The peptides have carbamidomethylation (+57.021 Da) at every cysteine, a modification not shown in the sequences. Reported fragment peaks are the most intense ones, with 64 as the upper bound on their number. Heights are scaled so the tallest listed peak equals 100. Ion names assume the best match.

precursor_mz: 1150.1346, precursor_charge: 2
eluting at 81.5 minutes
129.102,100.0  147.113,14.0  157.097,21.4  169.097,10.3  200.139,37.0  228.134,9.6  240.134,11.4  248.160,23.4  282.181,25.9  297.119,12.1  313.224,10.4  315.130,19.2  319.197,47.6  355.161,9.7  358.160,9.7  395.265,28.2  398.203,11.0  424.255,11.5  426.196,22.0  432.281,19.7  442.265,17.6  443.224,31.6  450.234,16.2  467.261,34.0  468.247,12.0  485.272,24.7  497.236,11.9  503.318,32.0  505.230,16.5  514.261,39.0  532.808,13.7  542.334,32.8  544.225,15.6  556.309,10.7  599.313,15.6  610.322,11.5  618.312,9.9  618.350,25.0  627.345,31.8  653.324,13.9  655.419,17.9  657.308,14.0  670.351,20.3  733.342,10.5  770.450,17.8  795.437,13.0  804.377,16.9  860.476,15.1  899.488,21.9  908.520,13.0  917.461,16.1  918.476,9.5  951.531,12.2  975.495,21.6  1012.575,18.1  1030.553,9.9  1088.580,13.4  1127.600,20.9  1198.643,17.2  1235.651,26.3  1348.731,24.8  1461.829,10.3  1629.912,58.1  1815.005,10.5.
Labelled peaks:
129.102 a1
1629.912 y15
319.197 y3
200.139 a2
467.261 b4-18
542.334 int PAIIF
503.318 y5
443.224 int AKEN
395.265 int PAII
1235.651 y11
282.181 int PAI
618.350 y6
1348.731 y12
485.272 b4
248.160 y2
899.488 y17-17^2+
975.495 y9
157.097 b1
670.351 b6
432.281 y4
315.130 int ENA
655.419 int PAIIFI
505.230 int FIDE
599.313 b5
860.476 y8
147.113 y1
653.324 b6-17
532.808 b10^2+
1088.580 y10
951.531 b9
297.119 int ENA-18
468.247 b4-17
240.134 int APA
1815.005 y17
169.097 int AP
1461.829 y13
358.160 int IDE
228.134 b2
Rank 1: (+43.01)-LAKENAPAIIFIDEIDAIATK [secure]
Theoretical neutral mass: 2298.2471 Da
Precursor mass error: +3.3 ppm
Backbone bonds with an ion: 17 of 20
Order not shown by the fragments: K3-E4, P7-A8, E14-I15

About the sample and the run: Organism of origin: Homo sapiens. Protease for the digest: trypsin. Fragmentation used: HCD.